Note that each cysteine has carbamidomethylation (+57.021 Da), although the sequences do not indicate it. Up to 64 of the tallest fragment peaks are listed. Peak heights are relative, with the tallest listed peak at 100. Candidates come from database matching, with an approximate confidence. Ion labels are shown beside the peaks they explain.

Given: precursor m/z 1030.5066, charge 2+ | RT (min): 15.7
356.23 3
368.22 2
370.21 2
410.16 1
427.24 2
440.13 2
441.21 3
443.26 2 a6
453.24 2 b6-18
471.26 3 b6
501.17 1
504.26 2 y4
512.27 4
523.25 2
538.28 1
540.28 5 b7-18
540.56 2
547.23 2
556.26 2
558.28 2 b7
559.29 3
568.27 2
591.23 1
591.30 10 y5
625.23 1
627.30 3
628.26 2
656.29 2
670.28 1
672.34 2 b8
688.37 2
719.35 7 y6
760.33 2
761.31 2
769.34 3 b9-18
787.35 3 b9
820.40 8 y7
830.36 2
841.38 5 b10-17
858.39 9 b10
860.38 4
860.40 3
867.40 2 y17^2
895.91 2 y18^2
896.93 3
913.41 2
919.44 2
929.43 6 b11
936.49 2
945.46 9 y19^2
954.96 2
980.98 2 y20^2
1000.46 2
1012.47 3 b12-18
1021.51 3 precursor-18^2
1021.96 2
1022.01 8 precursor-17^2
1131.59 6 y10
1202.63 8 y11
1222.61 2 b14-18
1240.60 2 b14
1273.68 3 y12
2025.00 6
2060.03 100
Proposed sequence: VAVGGSSNDAATPITQSEEVK, probability 99%
Molecular formula: C85H142N24O35
Calculated monoisotopic mass: 2059.0069 Da
Precursor error: -4.0 ppm
Share of listed intensity explained: 40%
Backbone bonds with an ion: 14 of 20
Order not fixed by the main ion series: G5-S6, T12-I14, E18-K21

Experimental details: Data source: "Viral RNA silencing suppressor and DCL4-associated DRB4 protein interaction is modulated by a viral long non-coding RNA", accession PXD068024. The sample material stems from Nicotiana benthamiana. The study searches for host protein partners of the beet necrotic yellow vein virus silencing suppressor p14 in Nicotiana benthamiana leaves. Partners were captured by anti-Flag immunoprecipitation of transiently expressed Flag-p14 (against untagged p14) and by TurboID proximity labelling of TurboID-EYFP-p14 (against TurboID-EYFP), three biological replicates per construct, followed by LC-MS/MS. Sample conditions: material: leaf; treatment: TurboID-EYFP-p14 (bait); extract: streptavidin enrichment of biotinylated proteins; dose: 200 µM biotin; time: 40 h post-infiltration plus 6 h biotin; method: timsTOF Pro 2, DDA. Digest: trypsin.